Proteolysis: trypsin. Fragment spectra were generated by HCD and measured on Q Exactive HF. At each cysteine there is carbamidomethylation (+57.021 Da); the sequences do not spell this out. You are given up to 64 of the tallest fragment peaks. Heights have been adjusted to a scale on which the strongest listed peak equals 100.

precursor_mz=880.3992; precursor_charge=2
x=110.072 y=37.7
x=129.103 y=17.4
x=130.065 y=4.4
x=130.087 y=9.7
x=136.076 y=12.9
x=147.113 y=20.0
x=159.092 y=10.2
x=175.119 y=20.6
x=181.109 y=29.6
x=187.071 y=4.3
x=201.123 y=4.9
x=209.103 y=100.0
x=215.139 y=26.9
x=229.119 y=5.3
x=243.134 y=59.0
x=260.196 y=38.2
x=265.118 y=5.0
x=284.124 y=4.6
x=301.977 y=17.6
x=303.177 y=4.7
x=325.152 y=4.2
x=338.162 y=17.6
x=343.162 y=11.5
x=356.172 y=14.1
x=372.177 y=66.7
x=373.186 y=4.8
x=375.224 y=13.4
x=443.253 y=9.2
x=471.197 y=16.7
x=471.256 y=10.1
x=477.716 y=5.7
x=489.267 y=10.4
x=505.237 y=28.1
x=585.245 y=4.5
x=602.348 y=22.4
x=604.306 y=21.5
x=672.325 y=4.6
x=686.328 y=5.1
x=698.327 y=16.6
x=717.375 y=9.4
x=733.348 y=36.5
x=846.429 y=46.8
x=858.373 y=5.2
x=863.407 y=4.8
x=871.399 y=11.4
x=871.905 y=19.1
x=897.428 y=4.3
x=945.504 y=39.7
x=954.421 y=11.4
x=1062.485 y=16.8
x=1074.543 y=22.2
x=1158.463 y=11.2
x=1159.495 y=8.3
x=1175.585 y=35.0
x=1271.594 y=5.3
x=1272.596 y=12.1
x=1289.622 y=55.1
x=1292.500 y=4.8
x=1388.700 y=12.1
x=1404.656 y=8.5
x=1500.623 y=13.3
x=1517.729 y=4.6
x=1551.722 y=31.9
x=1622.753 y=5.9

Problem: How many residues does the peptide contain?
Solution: Its length is 15 residues.

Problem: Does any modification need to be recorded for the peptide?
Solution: Modifications to report: none.

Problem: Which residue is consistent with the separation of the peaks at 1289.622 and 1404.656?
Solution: A residue mass of 115.027, that of aspartate (D), matches the observed gap of 115.034.

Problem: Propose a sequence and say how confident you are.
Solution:
* HAFDNLCNADLNDLK (very likely, 90%)

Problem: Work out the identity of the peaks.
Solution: 110.072 immonium H | 129.103 y1-H2O | 130.087 y1-NH3 | 147.113 y1 | 181.109 a2 | 187.071 int(AD) | 201.123 int(DL-CO) | 209.103 b2 | 229.119 int(DL) | 260.196 y2 | 338.162 b3-H2O | 343.162 int(DNL) | 356.172 b3 | 375.224 y3 | 471.197 b4 | 471.256 y4-H2O | 489.267 y4 | 585.245 b5 | 602.348 y5 | 698.327 b6 | 717.375 y6 | 858.373 b7 | 871.399 p-H2O++ | 871.905 p-NH3++ | 1062.485 y9 | 1158.463 b10 | 1175.585 y10 | 1271.594 y11-H2O | 1272.596 y11-NH3 | 1289.622 y11 | 1404.656 y12 | 1500.623 b13 | 1551.722 y13 | 1622.753 y14

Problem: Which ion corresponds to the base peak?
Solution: The ion b2 gives the peak at m/z 209.103; it corresponds to the first 2 residues (HA), charge 1+.

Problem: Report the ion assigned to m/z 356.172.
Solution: Assignment for m/z 356.172: b3, i.e. the first 3 residues (HAF), charge 1+.

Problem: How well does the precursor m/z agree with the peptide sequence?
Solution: theoretical_mz=880.4070; error=-8.9 ppm.

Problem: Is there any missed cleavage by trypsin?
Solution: Count: 0.